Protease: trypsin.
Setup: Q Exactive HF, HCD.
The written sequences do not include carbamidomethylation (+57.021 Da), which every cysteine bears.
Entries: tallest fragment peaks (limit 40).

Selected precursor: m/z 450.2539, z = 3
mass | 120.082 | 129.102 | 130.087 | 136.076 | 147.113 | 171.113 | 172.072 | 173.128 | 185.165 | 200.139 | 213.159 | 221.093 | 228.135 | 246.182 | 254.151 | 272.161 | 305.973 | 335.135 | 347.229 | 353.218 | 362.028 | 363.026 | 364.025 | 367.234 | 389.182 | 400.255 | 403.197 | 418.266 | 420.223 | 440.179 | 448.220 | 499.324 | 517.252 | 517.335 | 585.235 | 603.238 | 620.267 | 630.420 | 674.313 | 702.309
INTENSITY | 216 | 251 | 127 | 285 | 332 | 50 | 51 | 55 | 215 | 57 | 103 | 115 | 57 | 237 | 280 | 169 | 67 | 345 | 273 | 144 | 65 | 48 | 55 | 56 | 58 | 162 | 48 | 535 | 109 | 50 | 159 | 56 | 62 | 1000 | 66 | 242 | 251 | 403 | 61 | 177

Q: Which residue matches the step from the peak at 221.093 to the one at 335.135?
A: For a gap of 114.042, the match is asparagine (N), with residue mass 114.043.

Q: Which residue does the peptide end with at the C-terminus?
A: Lysine (K)

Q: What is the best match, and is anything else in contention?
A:
#1 YGNIGDVIVATVK - secure

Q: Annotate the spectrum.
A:
ion	m/z
y1	147.113
y2	246.182
y3	347.229
y4	418.266
y5	517.335
y6	630.420
b2	221.093
b3	335.135
b4	448.220
b6	620.267
y1-H2O	129.102
y1-NH3	130.087
y4-H2O	400.255
y5-H2O	499.324
b6-NH3	603.238
b7-NH3	702.309
a4	420.223
int(IG)	171.113
int(GN)	172.072
int(VI-CO)	185.165
int(NI-CO)	200.139
int(VI)	213.159
int(NI)	228.135
int(VAT-H2O)	254.151
int(VAT)	272.161
imm(Y)	136.076

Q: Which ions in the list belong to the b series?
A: b2, b3, b4 and b6.

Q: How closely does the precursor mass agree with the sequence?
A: The error is 0.0 ppm relative to the theoretical m/z of 450.2539.